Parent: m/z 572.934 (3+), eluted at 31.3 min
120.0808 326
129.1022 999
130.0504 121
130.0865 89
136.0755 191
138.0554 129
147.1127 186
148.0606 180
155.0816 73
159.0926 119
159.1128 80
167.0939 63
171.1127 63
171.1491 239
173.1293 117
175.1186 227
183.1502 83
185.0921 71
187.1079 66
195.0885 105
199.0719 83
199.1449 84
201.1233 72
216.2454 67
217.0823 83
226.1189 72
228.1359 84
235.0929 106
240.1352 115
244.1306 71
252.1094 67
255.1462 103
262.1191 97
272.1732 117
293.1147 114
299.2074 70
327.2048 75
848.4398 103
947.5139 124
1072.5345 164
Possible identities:
- KVSREDELDPPSESE [low, 60%]
Precursor neutral mass: 1715.780 Da
Explained peaks: y(1) (148.06); b(9) (1072.53); y(1)-H2O (130.05); y(2) (235.09); y(2)-H2O (217.08)

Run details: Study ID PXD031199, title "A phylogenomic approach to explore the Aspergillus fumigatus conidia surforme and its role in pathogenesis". Conditions of this sample: material: conidial surface peptides (trypsin shaving); medium: potato dextrose agar. Cleaved with trypsin. Run on Q Exactive HF.